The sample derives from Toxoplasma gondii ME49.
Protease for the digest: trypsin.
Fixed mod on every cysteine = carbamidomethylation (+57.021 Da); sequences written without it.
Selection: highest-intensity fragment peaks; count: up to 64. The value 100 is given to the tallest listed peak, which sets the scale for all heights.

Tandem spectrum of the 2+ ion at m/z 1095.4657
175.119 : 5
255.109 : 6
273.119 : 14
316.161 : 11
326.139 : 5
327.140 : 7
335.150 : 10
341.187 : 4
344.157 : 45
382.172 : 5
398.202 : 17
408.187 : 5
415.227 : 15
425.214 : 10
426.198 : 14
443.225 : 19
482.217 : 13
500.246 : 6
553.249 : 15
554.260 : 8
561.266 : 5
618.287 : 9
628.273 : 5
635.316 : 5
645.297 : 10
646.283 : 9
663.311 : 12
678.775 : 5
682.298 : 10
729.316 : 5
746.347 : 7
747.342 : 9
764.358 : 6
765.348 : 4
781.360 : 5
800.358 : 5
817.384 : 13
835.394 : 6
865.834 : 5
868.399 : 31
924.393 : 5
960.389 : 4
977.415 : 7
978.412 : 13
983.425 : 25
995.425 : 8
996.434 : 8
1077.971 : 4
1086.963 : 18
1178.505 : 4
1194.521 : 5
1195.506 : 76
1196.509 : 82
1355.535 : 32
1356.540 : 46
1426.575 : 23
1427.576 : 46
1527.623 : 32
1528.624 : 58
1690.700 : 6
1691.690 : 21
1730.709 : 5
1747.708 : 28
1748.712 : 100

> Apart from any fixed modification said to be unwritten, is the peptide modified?
Yes, namely deamidation on N13.

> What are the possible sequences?
#1 GTNAVGYTACPDN[+0.9840]SVEAFCR (very strong, 99%)

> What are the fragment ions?
y1 (175.119) | y2 (335.150) | y3 (482.217) | y5 (682.298) | y6 (781.360) | y7 (868.399) | y8 (983.425) | y10 (1195.506) | y11 (1355.535) | y12 (1426.575) | y13 (1527.623) | y15 (1747.708) | b3 (273.119) | b4 (344.157) | b5 (443.225) | b6 (500.246) | b7 (663.311) | b8 (764.358) | b9 (835.394) | b10 (995.425) | b3-H2O (255.109) | b5-H2O (425.214) | b5-NH3 (426.198) | b7-H2O (645.297) | b7-NH3 (646.283) | b8-H2O (746.347) | b9-H2O (817.384) | b10-H2O (977.415) | b17-NH3 (1691.690) | a4 (316.161) | a5 (415.227) | a7 (635.316) | b10 iso1 (996.434) | y10 iso1 (1196.509) | y11 iso1 (1356.540) | y13 iso1 (1528.624)